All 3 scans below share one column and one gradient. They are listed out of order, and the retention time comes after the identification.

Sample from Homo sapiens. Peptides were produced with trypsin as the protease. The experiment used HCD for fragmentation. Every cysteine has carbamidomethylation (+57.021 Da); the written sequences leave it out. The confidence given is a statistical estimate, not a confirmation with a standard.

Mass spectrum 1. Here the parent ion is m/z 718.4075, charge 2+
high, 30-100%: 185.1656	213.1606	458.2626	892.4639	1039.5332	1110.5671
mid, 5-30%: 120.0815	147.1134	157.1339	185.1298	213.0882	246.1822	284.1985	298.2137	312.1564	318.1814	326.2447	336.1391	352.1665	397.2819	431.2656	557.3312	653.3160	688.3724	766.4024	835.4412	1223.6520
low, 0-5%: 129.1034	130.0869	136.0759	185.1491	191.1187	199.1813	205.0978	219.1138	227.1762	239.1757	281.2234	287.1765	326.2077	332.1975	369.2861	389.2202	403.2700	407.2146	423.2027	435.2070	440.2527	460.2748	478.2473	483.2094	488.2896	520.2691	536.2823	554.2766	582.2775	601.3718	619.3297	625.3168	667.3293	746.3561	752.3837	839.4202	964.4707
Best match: VIIAFGFMVPDVK
ID confidence: confident
Fragment ions:
* 120.08 = Imm-F
* 129.10 = y1-H2O
* 130.09 = y1-NH3
* 147.11 = y1
* 157.13 = int. IA-CO
* 185.13 = int. IA
* 185.17 = a2
* 191.12 = int. AF-CO
* 199.18 = int. II-CO
* 205.10 = int. FG
* 213.09 = int. PD
* 213.16 = b2
* 219.11 = int. AF
* 227.18 = int. II
* 246.18 = y2
* 298.21 = int. IIA
* 312.16 = int. VPD
* 326.24 = b3
* 332.20 = int. IAF
* 336.14 = int. GFM
* 352.17 = int. FGF
* 369.29 = a4
* 389.22 = int. IAFG
* 397.28 = b4
* 423.20 = int. AFGF
* 435.21 = int. GFMV
* 440.25 = y4-H2O
* 458.26 = y4
* 483.21 = int. FGFM
* 520.27 = y9 2+
* 557.33 = y5
* 601.37 = b6
* 688.37 = y6
* 835.44 = y7
* 892.46 = y8
* 1039.53 = y9
* 1110.57 = y10
* 1223.65 = y11
tR = 54.2 min

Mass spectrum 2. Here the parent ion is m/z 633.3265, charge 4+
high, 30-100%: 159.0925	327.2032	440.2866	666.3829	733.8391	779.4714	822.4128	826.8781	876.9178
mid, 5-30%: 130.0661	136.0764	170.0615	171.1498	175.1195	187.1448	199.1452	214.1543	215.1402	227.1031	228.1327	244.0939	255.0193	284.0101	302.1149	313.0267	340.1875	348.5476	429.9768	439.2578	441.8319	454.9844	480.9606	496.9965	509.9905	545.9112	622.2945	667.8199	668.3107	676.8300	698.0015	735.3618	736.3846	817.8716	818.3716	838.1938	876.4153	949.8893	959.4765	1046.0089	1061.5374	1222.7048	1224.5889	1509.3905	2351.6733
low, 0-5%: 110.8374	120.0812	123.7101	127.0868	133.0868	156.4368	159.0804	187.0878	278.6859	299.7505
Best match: VVQLPEIVWDQYTHSLGNFER
ID confidence: confident
Fragment ions:
* 120.08 = Imm-F
* 136.08 = Imm-Y
* 159.09 = Imm-W
* 171.15 = a2
* 175.12 = y1
* 199.15 = b2
* 227.10 = int. PE
* 228.13 = int. VQ
* 244.09 = int. DQ
* 302.11 = int. WD
* 327.20 = b3
* 340.19 = int. LPE
* 439.26 = int. PEIV
* 440.29 = b4
* 622.29 = y5
* 666.38 = b6
* 667.82 = y11-NH3 2+
* 733.84 = y12 2+
* 735.36 = y18 3+
* 779.47 = b7
* 817.87 = y13-H2O 2+
* 818.37 = y13-NH3 2+
* 822.41 = y7
* 826.88 = y13 2+
* 876.42 = y14 2+
* 959.48 = y8
* 1046.01 = y17 2+
tR = 53.2 min

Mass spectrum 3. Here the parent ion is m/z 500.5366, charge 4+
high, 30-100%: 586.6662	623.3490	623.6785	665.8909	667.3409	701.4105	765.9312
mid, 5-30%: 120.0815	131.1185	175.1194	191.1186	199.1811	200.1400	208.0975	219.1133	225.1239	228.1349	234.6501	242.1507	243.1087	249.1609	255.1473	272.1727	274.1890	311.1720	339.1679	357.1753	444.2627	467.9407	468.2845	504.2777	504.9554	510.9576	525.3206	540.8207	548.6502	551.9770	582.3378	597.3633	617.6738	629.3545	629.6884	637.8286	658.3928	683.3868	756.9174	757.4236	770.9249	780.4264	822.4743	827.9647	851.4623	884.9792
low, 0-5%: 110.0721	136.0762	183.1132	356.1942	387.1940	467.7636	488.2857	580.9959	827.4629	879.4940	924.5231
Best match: LQNIEAHLRLQTGGPVPR
ID confidence: confident
Fragment ions:
* 110.07 = Imm-H
* 175.12 = y1
* 200.14 = int. NI-CO
* 225.12 = b2-NH3
* 228.13 = int. NI
* 234.65 = y4 2+
* 242.15 = b2
* 243.11 = int. QN
* 255.15 = y2-NH3
* 272.17 = y2
* 311.17 = int. GGPV
* 339.17 = b3-NH3
* 356.19 = b3
* 357.18 = int. NIE
* 444.26 = y12 3+
* 467.94 = y13 3+
* 510.96 = y14 3+
* 525.32 = y5
* 540.82 = y10 2+
* 548.65 = y15 3+
* 582.34 = y6
* 586.67 = y16 3+
* 597.36 = y11 2+
* 629.35 = y17 3+
* 629.69 = y17 3+ isotope
* 665.89 = y12 2+
* 683.39 = y7
* 701.41 = y13 2+
* 757.42 = b14-H2O 2+
* 765.93 = y14 2+
* 822.47 = y15 2+
* 879.49 = y16 2+
* 924.52 = y9
tR = 35.1 min